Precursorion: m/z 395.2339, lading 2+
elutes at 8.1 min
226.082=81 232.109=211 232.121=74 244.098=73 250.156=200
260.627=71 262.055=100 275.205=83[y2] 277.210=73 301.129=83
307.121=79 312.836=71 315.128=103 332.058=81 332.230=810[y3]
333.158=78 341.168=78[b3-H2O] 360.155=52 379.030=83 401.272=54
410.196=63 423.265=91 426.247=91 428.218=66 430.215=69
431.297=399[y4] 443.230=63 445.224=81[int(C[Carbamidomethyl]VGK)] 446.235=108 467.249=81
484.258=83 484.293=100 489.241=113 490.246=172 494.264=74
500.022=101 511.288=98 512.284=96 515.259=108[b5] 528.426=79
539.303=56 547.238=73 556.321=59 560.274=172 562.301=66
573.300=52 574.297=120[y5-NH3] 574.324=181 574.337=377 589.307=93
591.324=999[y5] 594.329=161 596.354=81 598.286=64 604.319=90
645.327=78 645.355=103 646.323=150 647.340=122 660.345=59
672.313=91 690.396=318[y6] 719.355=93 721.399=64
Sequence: VVC[Carbamidomethyl]VGKK (confident)
Matched intensity: 36% | Backbone bonds with an ion: 5 of 6 | Species: Caulobacter vibrioides | Neutral mass: 788.453 Da | Residues the ladder does not order: none

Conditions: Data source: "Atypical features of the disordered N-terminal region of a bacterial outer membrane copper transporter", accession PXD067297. Source species: Caulobacter vibrioides NA1000. Recorded for this sample: strain: NA1000; medium: PYE. The protein sample was treated with trypsin for digestion. Data acquired on timsTOF Pro.